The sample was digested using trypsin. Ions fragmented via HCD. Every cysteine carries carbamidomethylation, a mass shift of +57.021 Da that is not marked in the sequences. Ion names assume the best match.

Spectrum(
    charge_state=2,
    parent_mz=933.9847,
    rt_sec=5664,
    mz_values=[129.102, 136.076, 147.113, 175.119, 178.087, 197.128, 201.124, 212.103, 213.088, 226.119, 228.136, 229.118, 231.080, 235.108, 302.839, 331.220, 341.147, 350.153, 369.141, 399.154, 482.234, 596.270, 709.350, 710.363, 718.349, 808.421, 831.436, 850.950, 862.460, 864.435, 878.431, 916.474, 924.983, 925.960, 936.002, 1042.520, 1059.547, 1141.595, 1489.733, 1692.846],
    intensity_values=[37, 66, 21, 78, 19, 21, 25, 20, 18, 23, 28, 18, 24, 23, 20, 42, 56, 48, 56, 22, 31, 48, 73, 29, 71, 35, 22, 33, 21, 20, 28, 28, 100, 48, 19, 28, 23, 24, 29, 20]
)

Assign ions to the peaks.
175.119 = y1, 331.220 = y2, 718.349 = y5, 1059.547 = y8, 831.436 = y13++, 369.141 = b2, 482.234 = b3, 596.270 = b4, 709.350 = b5, 808.421 = b6, 1692.846 = b13, 1042.520 = y8-NH3, 1141.595 = y9-NH3, 178.087 = a1, 341.147 = a2, 924.983 = precursor-H2O++, 201.124 = ID-CO internal, 228.136 = LN internal, 229.118 = ID internal, 136.076 = Imm-Y

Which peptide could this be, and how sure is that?
[Acetyl]-YYLNLVLIDEEERR
Assignment confidence: very likely, 90%

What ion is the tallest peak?
The signal at m/z 924.983 is annotated precursor-H2O++: the whole peptide after loss of water.

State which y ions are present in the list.
y1, y2, y5, y8 and y13.